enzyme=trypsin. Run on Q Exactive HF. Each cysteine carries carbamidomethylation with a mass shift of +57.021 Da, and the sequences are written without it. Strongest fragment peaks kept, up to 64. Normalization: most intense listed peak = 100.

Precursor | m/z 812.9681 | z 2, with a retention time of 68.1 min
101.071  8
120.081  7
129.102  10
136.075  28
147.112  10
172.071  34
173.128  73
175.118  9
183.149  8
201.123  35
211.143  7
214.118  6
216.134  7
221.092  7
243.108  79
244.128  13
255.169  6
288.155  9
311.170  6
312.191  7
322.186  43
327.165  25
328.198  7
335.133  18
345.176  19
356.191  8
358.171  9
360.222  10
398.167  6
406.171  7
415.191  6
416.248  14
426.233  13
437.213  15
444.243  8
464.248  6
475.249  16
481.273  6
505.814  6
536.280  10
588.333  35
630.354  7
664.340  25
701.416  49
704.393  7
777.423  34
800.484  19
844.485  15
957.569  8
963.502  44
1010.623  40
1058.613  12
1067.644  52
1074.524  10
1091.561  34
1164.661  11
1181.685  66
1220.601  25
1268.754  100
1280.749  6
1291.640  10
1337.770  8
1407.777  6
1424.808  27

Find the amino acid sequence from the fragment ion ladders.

Converting the precursor at m/z 812.9681 (2+) to neutral mass gives 1623.922 Da.

In the y series, reading runs from the C-terminus and begins at water plus a proton (19.018):
y1 147.112: +128.094 = K
y3 360.222: +213.110 = possibly G + R, or N + V (order not shown)
y4 475.249: +115.027 = D
y5 588.333: +113.084 = L/I
y6 701.416: +113.083 = L/I
y7 800.484: +99.068 = V
y9 1010.623: +210.139 = possibly L/I + P (order not shown)
y10 1067.644: +57.021 = G
y11 1181.685: +114.041 = N
y12 1280.749: +99.064 = V
y13 1337.770: +57.021 = G
y14 1424.808: +87.038 = S
Subtracting the last y ion from MH+: 200.12 = possibly L/I + S, or T + V (order not shown)

Starting from a proton (1.007), the b series reads from the N-terminus:
b2 201.123: +200.116 = possibly L/I + S, or T + V (order not shown)
b3 288.155: +87.032 = S
b4 345.176: +57.021 = G
b5 444.243: +99.067 = V

Putting the steps together: (200.116 Da)SGVNG(210.139 Da)VLLD(213.110 Da)K. This is not a full sequence. Mass does not tell L from I, so L stands for either.

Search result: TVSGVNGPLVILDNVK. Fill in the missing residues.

TV weighs 200.116, for the gap of 200.116.
PL weighs 210.137, for the gap of 210.139.
NV weighs 213.111, for the gap of 213.110.
The peptide's calculated mass is 1623.920 Da.

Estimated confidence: 0.99
Assignments: 129.102: y1-H2O | 147.112: y1 | 172.071: int(NG) | 173.128: a2 | 183.149: int(PL-CO) | 201.123: b2 | 211.143: int(PL) | 214.118: int(VN) | 244.128: int(VSG) | 288.155: b3 | 327.165: b4-H2O | 345.176: b4 | 358.171: int(SGVN) | 360.222: y3 | 416.248: a5 | 426.233: b5-H2O | 444.243: b5 | 475.249: y4 | 505.814: y9++ | 588.333: y5 | 701.416: y6 | 704.393: y14-NH3++ | 800.484: y7 | 1010.623: y9 | 1067.644: y10 | 1164.661: y11-NH3 | 1181.685: y11 | 1280.749: y12 | 1337.770: y13 | 1407.777: y14-NH3 | 1424.808: y14